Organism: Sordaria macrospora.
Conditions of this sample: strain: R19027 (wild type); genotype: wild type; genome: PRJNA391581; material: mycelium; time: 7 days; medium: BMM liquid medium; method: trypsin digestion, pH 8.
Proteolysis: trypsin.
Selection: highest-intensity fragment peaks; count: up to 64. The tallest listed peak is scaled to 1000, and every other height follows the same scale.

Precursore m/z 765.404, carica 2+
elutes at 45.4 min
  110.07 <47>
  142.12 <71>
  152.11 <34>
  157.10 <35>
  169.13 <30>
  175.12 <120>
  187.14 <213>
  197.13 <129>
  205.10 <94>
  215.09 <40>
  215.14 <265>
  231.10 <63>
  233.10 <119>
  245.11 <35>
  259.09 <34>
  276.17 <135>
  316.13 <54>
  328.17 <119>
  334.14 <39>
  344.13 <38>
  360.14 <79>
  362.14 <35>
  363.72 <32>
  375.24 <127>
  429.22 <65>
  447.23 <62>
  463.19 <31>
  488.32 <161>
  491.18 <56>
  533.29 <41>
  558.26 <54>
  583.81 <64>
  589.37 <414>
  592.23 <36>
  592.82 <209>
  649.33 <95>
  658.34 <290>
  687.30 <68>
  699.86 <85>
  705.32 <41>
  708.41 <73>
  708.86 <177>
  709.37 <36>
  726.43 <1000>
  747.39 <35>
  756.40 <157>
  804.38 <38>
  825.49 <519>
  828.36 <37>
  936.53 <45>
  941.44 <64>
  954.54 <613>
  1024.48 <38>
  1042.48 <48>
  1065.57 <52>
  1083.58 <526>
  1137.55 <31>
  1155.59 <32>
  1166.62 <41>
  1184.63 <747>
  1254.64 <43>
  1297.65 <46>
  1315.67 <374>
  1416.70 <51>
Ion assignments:
- 175.12: y1+ +R
- 276.17: y2+ +T
- 375.24: y3+ +V
- 488.32: y4+ +L
- 589.37: y5+ +T
- 726.43: y6+ +H
- 363.72: y6++
- 825.49: y7+ +V
- 954.54: y8+ +E
- 1083.58: y9+ +E
- 1184.63: y10+ +T
- 592.82: y10++
- 1315.67: y11+ +M
- 658.34: y11++
- 1416.70: y12+ +T
- 708.86: y12++
- 215.14: b2+ +LT
- 447.23: b4+ +MT
- 705.32: b6+ +EE
- 804.38: b7+ +V
- 941.44: b8+ +H
- 1042.48: b9+ +T
- 1254.64: b11+ +LV
- 708.41: y6-H2O+
- 936.53: y8-H2O+
- 1065.57: y9-H2O+
- 533.29: y9-H2O++
- 1166.62: y10-H2O+
- 583.81: y10-H2O++
- 1297.65: y11-H2O+
- 649.33: y11-H2O++
- 699.86: y12-H2O++
- 197.13: b2-H2O+
- 328.17: b3-H2O+
- 429.22: b4-H2O+
- 558.26: b5-H2O+
- 687.30: b6-H2O+
- 1024.48: b9-H2O+
- 1137.55: b10-H2O+
- 187.14: a2+
- 756.40: precursor-H2O++
- 205.10: internal TM-CO
- 215.09: internal TM-H2O
- 231.10: internal TE
- 233.10: internal TM
- 259.09: internal EE
- 316.13: internal TMT-H2O
- 334.14: internal TMT
- 344.13: internal MTE-H2O
- 360.14: internal TEE
- 362.14: internal MTE
- 463.19: internal TMTE
- 491.18: internal MTEE
- 110.07: imm(H)
Likeliest peptide: LTMTEEVHTLVTR
Confidence in the match: secure
Next best: -
Mods: none; Chemical formula: C65H112N18O22S; Theoretical neutral mass: 1528.7919 Da; Share of listed intensity explained: 96%; Bonds covered: 12 of 12; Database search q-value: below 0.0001; Taxon: Sordaria macrospora